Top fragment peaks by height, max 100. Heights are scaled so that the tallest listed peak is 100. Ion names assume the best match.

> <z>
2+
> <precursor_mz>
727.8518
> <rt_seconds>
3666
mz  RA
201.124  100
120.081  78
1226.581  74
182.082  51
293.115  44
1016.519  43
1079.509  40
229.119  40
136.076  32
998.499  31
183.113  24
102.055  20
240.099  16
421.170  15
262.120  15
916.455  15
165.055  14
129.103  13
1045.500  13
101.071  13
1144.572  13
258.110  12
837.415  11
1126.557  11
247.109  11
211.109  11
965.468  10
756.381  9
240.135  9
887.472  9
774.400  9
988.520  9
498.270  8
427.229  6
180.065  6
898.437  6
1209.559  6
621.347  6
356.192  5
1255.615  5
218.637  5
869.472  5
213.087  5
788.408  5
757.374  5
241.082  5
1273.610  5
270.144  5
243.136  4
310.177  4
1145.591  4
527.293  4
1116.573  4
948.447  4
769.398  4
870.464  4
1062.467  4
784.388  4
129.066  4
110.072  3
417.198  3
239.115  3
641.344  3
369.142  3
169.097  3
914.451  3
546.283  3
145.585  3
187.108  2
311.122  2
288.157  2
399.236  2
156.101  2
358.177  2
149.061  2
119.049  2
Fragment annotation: 182.08 = y1 +Y, 311.12 = y2 +E, 837.42 = y6, 965.47 = y7 +Q, 1079.51 = y8 +N, 1226.58 = y9 +F, 229.12 = b2 +EV, 774.40 = b6, 887.47 = b7 +L, 1016.52 = b8 +E, 1144.57 = b9 +Q, 1273.61 = b10 +E, 293.12 = y2-H2O, 421.17 = y3-H2O, 948.45 = y7-NH3, 1062.47 = y8-NH3, 1209.56 = y9-NH3, 211.11 = b2-H2O, 358.18 = b3-H2O, 756.38 = b6-H2O, 757.37 = b6-NH3, 869.47 = b7-H2O, 998.50 = b8-H2O, 1126.56 = b9-H2O, 1255.62 = b10-H2O, 102.06 = a1, 201.12 = a2, 988.52 = a8, 1116.57 = a9, 240.10 = internal-EQ-H2O, 243.14 = internal-LE, 258.11 = internal-EQ, 262.12 = internal-FN, 399.24 = internal-RLE, 527.29 = internal-QRLE, 101.07 = immonium Q, 120.08 = immonium F, 136.08 = immonium Y
Matches: {"EVFNQRLEQEY": "firm, 99%"}
Modifications: none
Calculated monoisotopic mass: 1453.6838 Da
Bonds covered: 9 of 10
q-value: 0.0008
Species: Homo sapiens

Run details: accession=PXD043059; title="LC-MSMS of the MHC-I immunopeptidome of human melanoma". Biological source: Homo sapiens. Sample details: extract: MHC class I immunoprecipitated peptides. No enzymatic digestion preceded the measurement of these peptides. Instrument = orbitrap.